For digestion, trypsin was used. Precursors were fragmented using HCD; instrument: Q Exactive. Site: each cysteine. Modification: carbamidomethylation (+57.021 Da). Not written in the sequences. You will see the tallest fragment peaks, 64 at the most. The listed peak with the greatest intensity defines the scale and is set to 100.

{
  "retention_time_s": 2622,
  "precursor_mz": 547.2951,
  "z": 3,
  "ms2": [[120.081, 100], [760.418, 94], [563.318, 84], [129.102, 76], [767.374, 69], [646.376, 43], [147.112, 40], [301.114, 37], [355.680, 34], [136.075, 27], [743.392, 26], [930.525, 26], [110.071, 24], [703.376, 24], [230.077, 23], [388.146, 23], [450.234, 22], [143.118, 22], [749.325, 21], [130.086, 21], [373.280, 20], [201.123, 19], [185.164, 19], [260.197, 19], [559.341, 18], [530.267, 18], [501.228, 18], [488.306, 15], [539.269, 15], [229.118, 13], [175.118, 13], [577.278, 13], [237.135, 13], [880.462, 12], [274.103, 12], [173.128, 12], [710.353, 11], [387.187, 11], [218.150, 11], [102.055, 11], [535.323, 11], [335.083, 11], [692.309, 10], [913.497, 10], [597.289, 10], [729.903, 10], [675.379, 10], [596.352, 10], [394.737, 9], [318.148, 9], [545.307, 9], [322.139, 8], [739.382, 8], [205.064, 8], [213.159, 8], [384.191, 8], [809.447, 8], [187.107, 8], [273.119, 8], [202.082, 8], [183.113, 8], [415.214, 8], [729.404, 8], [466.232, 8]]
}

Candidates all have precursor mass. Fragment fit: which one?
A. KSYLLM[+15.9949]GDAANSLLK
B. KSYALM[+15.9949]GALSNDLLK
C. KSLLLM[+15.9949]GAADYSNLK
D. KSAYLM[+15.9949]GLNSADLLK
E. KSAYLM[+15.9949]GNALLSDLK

Candidate D: KSAYLM[+15.9949]GLNSADLLK.

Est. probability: 99%
Identified fragments:
- 129.102: y1-H2O
- 130.086: y1-NH3
- 136.075: Imm-Y
- 147.112: y1
- 201.123: internal-DL-CO
- 202.082: internal-NS
- 205.064: internal-M[+15.9949]G
- 229.118: internal-DL
- 260.197: y2
- 273.119: internal-NSA
- 274.103: internal-SAD
- 318.148: internal-LM[+15.9949]G
- 322.139: internal-SAY
- 355.680: b6++
- 373.280: y3
- 384.191: b7++
- 387.187: internal-SADL
- 388.146: internal-NSAD
- 450.234: b4
- 488.306: y4
- 535.323: a5
- 545.307: b5-H2O
- 559.341: y5
- 563.318: b5
- 646.376: y6
- 703.376: b7-CH4SO
- 710.353: b6
- 739.382: a7
- 743.392: y7-NH3
- 760.418: y7
- 767.374: b7
- 880.462: b8
- 913.497: y9-NH3
- 930.525: y9